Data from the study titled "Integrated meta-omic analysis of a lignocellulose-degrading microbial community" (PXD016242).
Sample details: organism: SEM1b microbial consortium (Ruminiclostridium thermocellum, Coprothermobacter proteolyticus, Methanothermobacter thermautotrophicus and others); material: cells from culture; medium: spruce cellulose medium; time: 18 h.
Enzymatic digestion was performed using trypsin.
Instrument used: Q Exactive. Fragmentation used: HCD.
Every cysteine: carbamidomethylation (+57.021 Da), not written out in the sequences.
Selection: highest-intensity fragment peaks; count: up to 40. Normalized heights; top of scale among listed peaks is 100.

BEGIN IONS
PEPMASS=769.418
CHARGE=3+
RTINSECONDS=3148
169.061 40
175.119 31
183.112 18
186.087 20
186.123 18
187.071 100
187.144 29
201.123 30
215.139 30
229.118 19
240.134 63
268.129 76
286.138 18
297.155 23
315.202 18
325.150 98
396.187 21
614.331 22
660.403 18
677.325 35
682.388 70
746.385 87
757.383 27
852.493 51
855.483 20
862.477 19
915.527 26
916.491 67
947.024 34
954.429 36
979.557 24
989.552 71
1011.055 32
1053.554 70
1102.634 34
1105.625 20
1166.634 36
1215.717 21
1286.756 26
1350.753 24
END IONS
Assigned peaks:
y1	175.119
y6	746.385
y8	916.491
y9	1053.554
y10	1166.634
y12	1350.753
y18^2+	947.024
y20^2+	1011.055
b2	187.071
b3	286.138
y6-64	682.388
y8-64	852.493
y9-64	989.552
y10-64	1102.634
y11-64	1215.717
y12-64	1286.756
b2-18	169.061
b3-18	268.129
b4-18	325.150
b5-18	396.187
internal-GAG	186.087
internal-VE-28	201.123
internal-VE	229.118
Peptide candidates:
  EGVGAGGAMLLALLHGIPVEM[Oxidation]VR [0.90]
Modified residues: oxidation on M21
Formula: C101H172N28O29S2
Theoretical neutral mass: 2305.2286 Da
Cleavages seen: 9 of 22
Protein: UPF0284 protein MTH_1426 (MTH_1426, O27477)
Precursor neutral mass: 2305.232 Da
Order taken from the database: E1-G2, G4-A5, G6-L11, A12-L13, G16-I17, P18-V22